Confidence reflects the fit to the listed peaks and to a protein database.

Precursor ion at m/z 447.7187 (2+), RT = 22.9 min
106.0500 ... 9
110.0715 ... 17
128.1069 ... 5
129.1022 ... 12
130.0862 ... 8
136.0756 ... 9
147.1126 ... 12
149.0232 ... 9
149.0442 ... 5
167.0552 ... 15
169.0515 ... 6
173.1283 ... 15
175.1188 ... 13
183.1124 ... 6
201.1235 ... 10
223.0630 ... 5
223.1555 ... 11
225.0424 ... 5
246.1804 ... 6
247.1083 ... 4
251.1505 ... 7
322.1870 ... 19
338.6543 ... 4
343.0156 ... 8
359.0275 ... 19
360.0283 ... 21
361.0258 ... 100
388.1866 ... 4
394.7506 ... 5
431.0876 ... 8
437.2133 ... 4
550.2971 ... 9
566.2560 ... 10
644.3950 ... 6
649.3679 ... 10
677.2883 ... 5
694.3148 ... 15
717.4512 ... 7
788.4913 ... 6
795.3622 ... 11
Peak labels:
- y1 +R, 175.12
- y2 +F, 322.19
- y3 +D, 437.21
- y4 +E, 566.26
- y5 +Q, 694.31
- y6 +T, 795.36
- b2 +VT, 201.12
- y5-NH3, 677.29
- y5-H2O++, 338.65
- b2-H2O, 183.11
- a2, 173.13
Likeliest peptide: VTQEDFR
Assignment confidence: 0.99
PTMs: none
Molecular formula: C38H59N11O14
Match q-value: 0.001
Protein match: Uncharacterized protein (BN1205_070670, B9QLU5)
Protein positions: 190-196
Protein's organism: Toxoplasma gondii
Observed mass: 893.423 Da

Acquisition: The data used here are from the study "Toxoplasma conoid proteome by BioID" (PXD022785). The sample analysed here came from Toxoplasma gondii RH. Conditions of this sample: strain: RH Δku80 TATi; material: tachyzoites; treatment: biotin; dose: 150 µM; time: 24 h; medium: ED1 medium in human foreskin fibroblasts; extract: streptavidin pulldown. The digesting enzyme was trypsin. Instrument for these spectra: Q Exactive.